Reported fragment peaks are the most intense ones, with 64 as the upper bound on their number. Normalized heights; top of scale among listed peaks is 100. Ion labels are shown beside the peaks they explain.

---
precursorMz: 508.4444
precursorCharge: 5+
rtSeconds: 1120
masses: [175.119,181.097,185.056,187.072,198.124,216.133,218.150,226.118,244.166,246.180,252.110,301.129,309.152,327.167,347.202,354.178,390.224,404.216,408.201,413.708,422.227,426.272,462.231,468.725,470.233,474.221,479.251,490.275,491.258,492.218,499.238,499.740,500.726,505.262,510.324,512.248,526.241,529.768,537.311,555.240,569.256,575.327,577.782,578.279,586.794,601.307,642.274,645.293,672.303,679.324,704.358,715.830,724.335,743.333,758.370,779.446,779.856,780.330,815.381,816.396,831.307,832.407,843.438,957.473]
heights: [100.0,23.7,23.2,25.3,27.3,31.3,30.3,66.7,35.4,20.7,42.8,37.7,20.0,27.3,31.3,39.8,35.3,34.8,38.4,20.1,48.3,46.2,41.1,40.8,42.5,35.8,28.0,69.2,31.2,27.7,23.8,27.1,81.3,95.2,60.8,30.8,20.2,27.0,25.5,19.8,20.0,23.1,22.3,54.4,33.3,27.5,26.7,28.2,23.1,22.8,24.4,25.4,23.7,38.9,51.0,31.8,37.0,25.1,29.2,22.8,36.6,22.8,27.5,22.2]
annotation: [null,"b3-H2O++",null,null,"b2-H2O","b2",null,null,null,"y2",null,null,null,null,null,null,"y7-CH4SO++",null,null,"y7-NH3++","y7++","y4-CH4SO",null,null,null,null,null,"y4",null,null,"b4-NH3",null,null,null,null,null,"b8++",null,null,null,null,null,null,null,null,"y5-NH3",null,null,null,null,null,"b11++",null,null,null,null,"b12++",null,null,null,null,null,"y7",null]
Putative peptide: SKYHNHFHHNQQHPQQPM(ox)VK, probability 0.90
Modifications: oxidation on M18; Monoisotopic mass: 2537.1883 Da; Intensity explained: 22%; Cleavages seen: 7 of 19; Protein match: RNA-binding protein SRO9 (SRO9, P25567); Residues: 228-247; Species: Saccharomyces cerevisiae; Observed mass: 2537.186 Da

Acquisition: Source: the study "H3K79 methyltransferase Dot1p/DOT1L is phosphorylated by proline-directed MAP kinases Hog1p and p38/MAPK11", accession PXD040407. Sample source (organism): Saccharomyces cerevisiae. Sample conditions: material: purified Dot1p protein (gel band). Proteolysis: trypsin. Analysis was carried out on Q Exactive HF.